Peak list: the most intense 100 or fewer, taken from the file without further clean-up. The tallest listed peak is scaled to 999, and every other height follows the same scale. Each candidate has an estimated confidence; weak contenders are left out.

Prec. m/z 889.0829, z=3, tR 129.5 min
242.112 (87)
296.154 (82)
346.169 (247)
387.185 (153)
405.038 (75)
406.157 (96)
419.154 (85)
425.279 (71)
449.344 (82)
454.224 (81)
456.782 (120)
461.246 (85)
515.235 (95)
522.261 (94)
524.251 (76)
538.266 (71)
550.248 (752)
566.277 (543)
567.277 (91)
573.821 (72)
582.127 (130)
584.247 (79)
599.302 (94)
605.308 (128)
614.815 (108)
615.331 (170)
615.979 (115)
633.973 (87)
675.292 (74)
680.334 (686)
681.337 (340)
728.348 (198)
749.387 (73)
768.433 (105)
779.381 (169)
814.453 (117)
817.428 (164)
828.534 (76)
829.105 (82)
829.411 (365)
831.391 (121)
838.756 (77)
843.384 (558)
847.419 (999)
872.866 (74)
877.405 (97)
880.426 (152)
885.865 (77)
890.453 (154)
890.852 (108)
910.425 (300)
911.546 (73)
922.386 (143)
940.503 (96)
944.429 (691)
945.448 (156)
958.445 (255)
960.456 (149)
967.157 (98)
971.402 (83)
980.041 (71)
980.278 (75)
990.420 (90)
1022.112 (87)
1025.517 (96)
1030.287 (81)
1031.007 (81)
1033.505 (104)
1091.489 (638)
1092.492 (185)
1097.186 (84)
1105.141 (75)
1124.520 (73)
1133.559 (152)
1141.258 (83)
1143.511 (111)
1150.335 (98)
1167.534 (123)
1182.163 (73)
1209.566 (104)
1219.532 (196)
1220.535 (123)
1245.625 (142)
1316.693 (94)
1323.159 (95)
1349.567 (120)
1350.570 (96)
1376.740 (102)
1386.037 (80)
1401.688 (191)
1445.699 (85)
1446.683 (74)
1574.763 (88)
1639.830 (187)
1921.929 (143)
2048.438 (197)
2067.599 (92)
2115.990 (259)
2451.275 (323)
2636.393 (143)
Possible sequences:
* YSIGEPTVPSTLAEEFTYNPFM[Oxidation]R, probable, 90%
PTMs: oxidation on M22
Calculated mass: 2664.2418 Da
Bond coverage: 9 of 22
Species: Homo sapiens
Precursor neutral mass: 2664.227 Da
Residues the ladder does not order: Y1-E5, P6-V8, P9-L12, Y18-N19, P20-R23
Peak labels: 346.169: b3-H2O, 387.185: int. SIGE, 406.157: int. EEF, 550.248: b5, 566.277: y4, 567.277: y4+i, 599.302: int. PSTLAE, 675.292: y10(2+), 779.381: y6-CH4SO, 829.411: b8-H2O, 843.384: y6, 847.419: b8, 880.426: y7-CH4SO, 944.429: y7, 1091.489: y8, 1092.492: y8+i, 1245.625: b12, 1316.693: b13, 1349.567: y10, 1350.570: y10+i, 1445.699: b14, 1574.763: b15, 2115.990: y18

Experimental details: Species sampled: Homo sapiens. Sample conditions: material: esophageal biopsy. The enzyme used for digestion was trypsin. Acquired on timsTOF Pro 2.